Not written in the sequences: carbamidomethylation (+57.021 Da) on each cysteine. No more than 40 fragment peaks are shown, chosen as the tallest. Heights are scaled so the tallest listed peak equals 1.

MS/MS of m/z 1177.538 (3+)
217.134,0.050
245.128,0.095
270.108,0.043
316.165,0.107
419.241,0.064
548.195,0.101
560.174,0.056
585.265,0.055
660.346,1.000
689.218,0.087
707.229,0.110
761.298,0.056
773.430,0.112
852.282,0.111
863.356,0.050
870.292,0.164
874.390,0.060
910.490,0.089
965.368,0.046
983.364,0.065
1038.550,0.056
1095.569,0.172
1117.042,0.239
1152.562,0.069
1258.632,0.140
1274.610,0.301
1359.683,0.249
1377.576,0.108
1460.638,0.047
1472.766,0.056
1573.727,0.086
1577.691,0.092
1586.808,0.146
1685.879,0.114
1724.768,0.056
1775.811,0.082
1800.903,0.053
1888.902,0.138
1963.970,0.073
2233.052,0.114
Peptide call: DGSCSAEYIPFAPGDYDVNITYGGAHIPGSPFR (confidence 0.99)
Elemental formula: C158H224N40O51S
Share of listed intensity explained: 84%
Bond coverage: 18 of 32
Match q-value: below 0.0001
From protein: Filamin-B (FLNB, O75369)
Organism: Homo sapiens
Observed mass: 3529.592 Da
Residues the ladder does not order: D1-E7, P10-F11, P13-D15, G24-A25, P28-S30, P31-R33
Peak labels:
  419.241 y3
  660.346 y6
  773.430 y7
  910.490 y8
  1038.550 y10
  1095.569 y11
  1258.632 y12
  1359.683 y13
  1472.766 y14
  1586.808 y15
  1685.879 y16
  1800.903 y17
  1963.970 y18
  2233.052 y21
  1117.042 y21++
  1152.562 y22++
  1274.610 y24++
  707.229 b7
  870.292 b8
  245.128 y4-NH3++
  560.174 b6-H2O
  689.218 b7-H2O
  852.282 b8-H2O
  965.368 b9-H2O
  1377.576 b13-H2O
  270.108 internal-PGD
  316.165 internal-PFA
  548.195 internal-PGDYD
  585.265 internal-PFAPGD

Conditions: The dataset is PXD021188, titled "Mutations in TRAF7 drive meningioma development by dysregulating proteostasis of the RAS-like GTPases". Origin (species): Homo sapiens. The sample: material: primary meningeal cells; extract: tryptic digest, total proteome. Digested with trypsin. Mass spectrometer: Q Exactive HF.